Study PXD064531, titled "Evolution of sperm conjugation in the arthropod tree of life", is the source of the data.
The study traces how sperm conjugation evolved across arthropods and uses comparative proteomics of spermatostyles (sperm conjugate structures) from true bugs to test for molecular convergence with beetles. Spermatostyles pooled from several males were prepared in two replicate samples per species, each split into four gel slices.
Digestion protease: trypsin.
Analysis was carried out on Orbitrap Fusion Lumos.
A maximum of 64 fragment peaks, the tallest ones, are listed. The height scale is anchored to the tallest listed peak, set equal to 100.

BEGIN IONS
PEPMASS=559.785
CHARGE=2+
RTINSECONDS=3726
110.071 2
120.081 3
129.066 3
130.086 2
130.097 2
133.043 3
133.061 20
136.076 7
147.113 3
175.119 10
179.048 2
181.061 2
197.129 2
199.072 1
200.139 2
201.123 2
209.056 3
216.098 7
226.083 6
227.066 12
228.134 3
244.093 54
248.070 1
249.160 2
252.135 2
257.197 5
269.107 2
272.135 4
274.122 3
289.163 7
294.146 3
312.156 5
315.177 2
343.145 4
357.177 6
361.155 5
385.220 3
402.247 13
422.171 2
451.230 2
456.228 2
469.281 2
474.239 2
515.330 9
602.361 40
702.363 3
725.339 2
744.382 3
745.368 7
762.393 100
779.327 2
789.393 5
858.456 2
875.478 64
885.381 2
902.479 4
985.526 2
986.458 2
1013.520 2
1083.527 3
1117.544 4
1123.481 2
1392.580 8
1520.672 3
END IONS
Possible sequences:
#1 N[+0.9840]QIC[+57.0215]SIINR	0.95
Theoretical neutral mass: 1117.5550 Da | Matched intensity: 76% | Measured neutral mass: 1117.555 Da
Fragment annotation:
ion	m/z
imm C(cam)	133.04
y1	175.12
internal-IN-CO	200.14
internal-SI	201.12
a2	216.10
b2-H2O	226.08
b2-NH3	227.07
internal-IN	228.13
b2	244.09
internal-C[+57.0215]S	248.07
y2-NH3	272.14
internal-IC[+57.0215]	274.12
y2	289.16
internal-IC[+57.0215]S-H2O	343.15
b3	357.18
internal-IC[+57.0215]S	361.16
y3-NH3	385.22
y3	402.25
internal-IC[+57.0215]SI	474.24
y4	515.33
y5	602.36
y6-H2O	744.38
y6-NH3	745.37
y6	762.39
y7-NH3	858.46
y7	875.48
y8-H2O	985.53